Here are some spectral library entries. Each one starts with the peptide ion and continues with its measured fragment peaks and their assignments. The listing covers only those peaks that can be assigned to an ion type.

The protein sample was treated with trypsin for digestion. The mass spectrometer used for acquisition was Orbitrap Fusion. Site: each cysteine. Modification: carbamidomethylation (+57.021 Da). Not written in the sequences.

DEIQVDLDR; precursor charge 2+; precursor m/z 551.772
84.045 128 immonium E-H2O
86.097 999 immonium L/I
101.071 154 immonium Q
102.055 89 immonium E
175.119 233 y1
217.082 228 a2
242.150 90 int. IQ
245.076 444 b2
403.229 124 y3
518.257 145 y4
617.321 238 y5
745.383 222 y6
858.465 97 y7
Confidence: firm, 99%

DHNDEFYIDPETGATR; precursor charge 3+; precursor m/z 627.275
175.119 192 y1
199.107 72 int. PE-CO
201.124 102 int. ID-CO
227.102 114 int. PE
229.118 225 int. ID
253.093 112 b2
328.152 54 int. PET
366.186 261 y7++
367.135 85 b3
404.225 109 y4
482.161 77 b4
505.272 432 y5
611.207 212 b5
634.318 200 y6
731.366 999 y7
758.273 446 b6
846.398 89 y8
Confidence: firm, 99%

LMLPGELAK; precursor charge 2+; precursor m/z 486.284
155.081 120 int. PG
211.144 13 int. LP
217.136 999 a2
218.148 52 y2
243.133 34 int. EL
245.131 554 b2
284.123 483 int. PGE
300.155 85 int. GEL
307.678 146 y6++
314.170 14 int. ELA
331.233 150 y3
371.193 29 int. GELA
397.207 355 int. LPGE
442.270 30 y4-H2O
460.276 47 y4
468.243 178 int. PGELA
517.297 135 y5
596.337 61 y6-H2O
614.349 891 y6
709.426 39 y7-H2O
727.432 302 y7
Confidence: firm, 99%

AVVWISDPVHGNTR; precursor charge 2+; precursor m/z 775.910
159.091 315 immonium W
171.112 297 b2
175.119 170 y1
201.123 48 int. IS
216.097 45 int. NT
270.181 264 b3
286.155 168 int. VW
390.710 62 y7++
428.265 60 a4
447.233 170 y4
456.259 77 b4
548.279 50 y10++
584.289 79 y5
641.321 198 y11++
690.854 57 y12++
780.409 999 y7
895.439 131 y8
982.461 506 y9
1095.554 279 y10
1281.635 208 y11
Confidence: firm, 99%

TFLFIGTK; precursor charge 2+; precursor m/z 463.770
74.060 71 a1
84.081 34 immonium K-NH3
86.097 227 immonium L/I
120.081 348 immonium F
129.102 53 y1-H2O
130.086 41 y1-NH3
147.112 52 y1
221.128 999 a2
233.163 176 int. FL-CO
248.160 54 y2
249.123 132 b2
261.158 126 int. FL
305.181 235 y3
418.265 110 y4
565.330 70 y5
678.414 163 y6
Confidence: firm, 99%